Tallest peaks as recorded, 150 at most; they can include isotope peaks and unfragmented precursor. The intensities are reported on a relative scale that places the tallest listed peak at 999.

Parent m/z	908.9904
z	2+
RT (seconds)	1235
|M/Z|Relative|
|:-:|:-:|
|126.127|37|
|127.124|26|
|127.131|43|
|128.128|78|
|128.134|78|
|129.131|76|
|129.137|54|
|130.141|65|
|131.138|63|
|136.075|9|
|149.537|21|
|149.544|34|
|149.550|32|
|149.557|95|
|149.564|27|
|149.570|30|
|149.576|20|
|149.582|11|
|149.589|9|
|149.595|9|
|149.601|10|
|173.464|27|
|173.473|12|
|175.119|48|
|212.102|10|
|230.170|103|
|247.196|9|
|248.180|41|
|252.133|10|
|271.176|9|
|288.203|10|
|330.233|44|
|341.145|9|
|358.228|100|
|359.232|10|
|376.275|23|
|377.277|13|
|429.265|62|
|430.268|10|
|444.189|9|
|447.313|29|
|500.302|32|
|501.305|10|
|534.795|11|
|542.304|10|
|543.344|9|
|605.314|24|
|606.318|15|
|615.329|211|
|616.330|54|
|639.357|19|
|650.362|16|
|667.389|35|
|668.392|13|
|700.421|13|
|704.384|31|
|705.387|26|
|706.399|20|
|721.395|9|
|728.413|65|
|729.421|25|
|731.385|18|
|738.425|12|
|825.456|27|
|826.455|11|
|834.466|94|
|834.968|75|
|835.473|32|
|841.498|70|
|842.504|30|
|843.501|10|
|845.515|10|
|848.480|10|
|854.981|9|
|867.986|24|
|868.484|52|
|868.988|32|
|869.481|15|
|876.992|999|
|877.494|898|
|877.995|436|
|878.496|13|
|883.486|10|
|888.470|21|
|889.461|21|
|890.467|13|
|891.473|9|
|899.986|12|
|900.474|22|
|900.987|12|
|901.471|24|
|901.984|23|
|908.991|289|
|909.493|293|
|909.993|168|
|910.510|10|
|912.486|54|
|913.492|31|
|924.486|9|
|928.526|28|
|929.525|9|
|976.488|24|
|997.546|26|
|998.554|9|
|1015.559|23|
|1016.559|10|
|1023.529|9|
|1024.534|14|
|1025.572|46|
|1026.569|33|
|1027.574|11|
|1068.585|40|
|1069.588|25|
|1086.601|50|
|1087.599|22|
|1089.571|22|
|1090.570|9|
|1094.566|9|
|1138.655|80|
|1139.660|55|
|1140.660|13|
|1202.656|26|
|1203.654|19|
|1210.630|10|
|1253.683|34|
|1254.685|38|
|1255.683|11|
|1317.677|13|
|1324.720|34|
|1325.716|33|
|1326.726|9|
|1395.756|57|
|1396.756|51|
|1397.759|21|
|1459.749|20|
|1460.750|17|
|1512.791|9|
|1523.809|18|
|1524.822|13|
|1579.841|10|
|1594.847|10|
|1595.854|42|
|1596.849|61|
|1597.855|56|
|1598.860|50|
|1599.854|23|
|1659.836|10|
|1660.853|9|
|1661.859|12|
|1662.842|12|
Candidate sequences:
* (tmt)-QAADILSSAPAM(ox)QIR 99%
Modified residues: a TMT 6/10/11-plex tag on the N-terminus and oxidation on M12
Molecular formula: C74[13C]4H134N21[15N]O25S
Mass error: -2.9 ppm
Share of listed intensity explained: 79%
Bond coverage: 12 of 14
Organism: Chaetomium thermophilum
Precursor neutral mass: 1815.966 Da
Explained peaks: reporter ion (126.127), reporter ion (127.124), reporter ion (127.131), reporter ion (128.128), reporter ion (128.134), reporter ion (129.131), reporter ion (129.137), reporter ion (130.141), reporter ion (131.138), y1 (175.119), cleaved tag (230.170), y2-17 (271.176), y2 (288.203), a1 (330.233), b1 (358.228), b1 iso1 (359.232), b2 (429.265), b2 iso1 (430.268), int(PAM(ox)Q) (444.189), b3 (500.302), b3 iso1 (501.305), b4 (615.329), b4 iso1 (616.330), y6-64 (667.389), y6-64 iso1 (668.392), a5 (700.421), b5 (728.413), b5 iso1 (729.421), y6 (731.385), y7-64 (738.425), y8-64 (825.456), y8-64 iso1 (826.455), b6 (841.498), b6 iso1 (842.504), b6 iso2 (843.501), prec-64^2+ (876.992), prec-64^2+ iso1 (877.494), prec-64^2+ iso2 (877.995), prec-64^2+ iso3 (878.496), y8 (889.461), y8 iso1 (890.467), y8 iso2 (891.473), prec-18^2+ (899.986), prec-17^2+ (900.474), prec^2+ (908.991), prec^2+ iso1 (909.493), prec^2+ iso2 (909.993), y9-64 (912.486), y9-64 iso1 (913.492), b7 (928.526), b7 iso1 (929.525), y9 (976.488), b8-18 (997.546), b8-18 iso1 (998.554), b8 (1015.559), b8 iso1 (1016.559), y10-64 (1025.572), y10-64 iso1 (1026.569), y10-64 iso2 (1027.574), b9-18 (1068.585), b9-18 iso1 (1069.588), b9 (1086.601), b9 iso1 (1087.599), y10 (1089.571), y10 iso1 (1090.570), y11-64 (1138.655), y11-64 iso1 (1139.660), y11-64 iso2 (1140.660), y11 (1202.656), y11 iso1 (1203.654), y12-64 (1253.683), b11 (1254.685), b11 iso1 (1255.683), y12 (1317.677), y13-64 (1324.720), y13-64 iso1 (1325.716), y13-64 iso2 (1326.726), y14-64 (1395.756), y14-64 iso1 (1396.756), y14-64 iso2 (1397.759), y14 (1459.749), y14 iso1 (1460.750)

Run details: Sample source (organism): Thermochaetoides thermophila. The sample: strain: CGMCC 3.17990; material: mycelium; medium: CCM medium; time: 3 days growth; temperature: 30, 50 and 55 °C mixed in one TMT set; fraction: 10. Enzyme used for proteolysis: trypsin. Acquisition: HCD on Q Exactive Plus.